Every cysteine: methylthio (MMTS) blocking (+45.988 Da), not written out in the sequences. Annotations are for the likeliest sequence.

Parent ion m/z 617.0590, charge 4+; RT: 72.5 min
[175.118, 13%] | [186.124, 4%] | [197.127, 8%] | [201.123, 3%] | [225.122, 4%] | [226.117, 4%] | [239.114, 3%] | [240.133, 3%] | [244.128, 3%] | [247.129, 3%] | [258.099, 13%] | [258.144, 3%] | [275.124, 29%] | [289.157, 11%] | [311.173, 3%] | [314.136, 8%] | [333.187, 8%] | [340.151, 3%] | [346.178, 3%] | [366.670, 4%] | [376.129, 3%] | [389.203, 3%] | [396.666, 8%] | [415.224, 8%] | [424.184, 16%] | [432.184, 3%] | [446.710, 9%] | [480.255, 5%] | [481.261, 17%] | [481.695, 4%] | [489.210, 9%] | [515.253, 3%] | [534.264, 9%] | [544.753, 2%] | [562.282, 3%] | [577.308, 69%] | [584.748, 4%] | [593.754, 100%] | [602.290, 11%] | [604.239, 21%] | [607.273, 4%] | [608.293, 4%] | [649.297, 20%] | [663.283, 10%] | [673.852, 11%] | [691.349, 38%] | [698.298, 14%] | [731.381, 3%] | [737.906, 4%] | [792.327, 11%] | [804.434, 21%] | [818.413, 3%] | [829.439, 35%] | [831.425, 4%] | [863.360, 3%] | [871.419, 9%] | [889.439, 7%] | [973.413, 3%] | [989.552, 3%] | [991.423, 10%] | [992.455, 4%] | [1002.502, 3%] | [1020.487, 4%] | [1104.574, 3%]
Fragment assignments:
  577.308 y5
  691.349 y6
  275.124 b2
  804.434 y7
  175.118 y1
  673.852 y12^2
  792.327 b7
  289.157 y5^2
  991.423 b9
  663.283 b6
  396.666 b7^2
  333.187 y3
  480.255 y4
  608.293 b11-17^2
  186.124 internal-GK
  737.906 y13^2
  346.178 y6^2
  247.129 a2
  973.413 b9-18
  1104.574 y10
  863.360 b8
  989.552 y9
  239.114 internal-HT
  432.184 b8^2
Peptide call: HHTSAEEAQKLEDGKINPFTGR [0.99]
Modified residues: none
Formula: C105H165N33O36
Calculated mass: 2464.2095 Da
Share of listed intensity explained: 42%
Backbone bonds with an ion: 14 of 21
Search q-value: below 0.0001
From protein: Pre-mRNA-splicing factor ATP-dependent RNA helicase PRP43 (PRP43, P53131)
Residues: 56-77
Protein's organism: Saccharomyces cerevisiae
Measured neutral mass: 2464.207 Da
Residues whose order the peaks leave open: T3-E6, L11-E12, G14-K15, T20-G21

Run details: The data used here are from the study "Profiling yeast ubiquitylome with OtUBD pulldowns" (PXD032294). Source organism: Saccharomyces cerevisiae. Yeast grown in YPD to mid-log phase and lysed by cryogrinding with NEM. Lysate was native or urea-denatured, then pulled down with OtUBD or control resin and eluted with glycine pH 2.5. Proteins were MMTS-alkylated, trypsin-digested and analysed by LC-MS/MS on a Q Exactive. Sample details: material: whole cell lysate, affinity pulldown eluate; medium: YPD; time: mid-exponential phase. Digestion was done with trypsin. Data acquired on Q Exactive.